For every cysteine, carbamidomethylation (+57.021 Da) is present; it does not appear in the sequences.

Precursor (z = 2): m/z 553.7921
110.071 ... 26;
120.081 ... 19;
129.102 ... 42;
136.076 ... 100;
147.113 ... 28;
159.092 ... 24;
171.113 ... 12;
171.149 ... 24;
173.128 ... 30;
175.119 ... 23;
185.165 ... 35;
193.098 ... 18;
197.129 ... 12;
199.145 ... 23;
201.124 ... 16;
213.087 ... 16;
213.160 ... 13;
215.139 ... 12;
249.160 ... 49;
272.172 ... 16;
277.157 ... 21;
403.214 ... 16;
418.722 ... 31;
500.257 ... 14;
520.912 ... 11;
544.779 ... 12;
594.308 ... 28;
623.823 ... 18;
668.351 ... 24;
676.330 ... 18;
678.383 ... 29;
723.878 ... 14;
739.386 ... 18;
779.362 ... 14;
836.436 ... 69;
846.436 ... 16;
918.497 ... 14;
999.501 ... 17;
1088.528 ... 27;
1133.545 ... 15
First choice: LTLM[Oxidation]VDVDGK
Confidence: 0.90
Also possible: -
Mods: oxidation on M4
Theoretical neutral mass: 1105.5689 Da
Share of listed intensity explained: 13%
Backbone bonds with an ion: 3 of 9
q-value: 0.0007
Precursor neutral mass: 1105.570 Da
Order not shown by the fragments: L1-T2, M4-G9
Peak labels:
mz,ion
129.102,y1-18
147.113,y1
197.129,b2-18
215.139,b2
544.779,precursor-18(2+)
779.362,y7
Likely interfering peptide: TPDYWYPADLHQR (3+), giving y1 175.119, y5 668.351, y6 739.386, y7 836.436, y8 999.501

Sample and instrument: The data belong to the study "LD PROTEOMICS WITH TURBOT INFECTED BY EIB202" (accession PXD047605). The biological material was derived from Scophthalmus maximus. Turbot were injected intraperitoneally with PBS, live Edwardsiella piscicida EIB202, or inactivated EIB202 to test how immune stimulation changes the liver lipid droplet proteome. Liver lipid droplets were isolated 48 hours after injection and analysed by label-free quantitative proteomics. Experimental condition: material: liver lipid droplets; time: 48 hours post-injection; treatment: PBS injection (control). Peptides were generated by digestion with trypsin. Note that the data were acquired on Q Exactive HF with HCD fragmentation.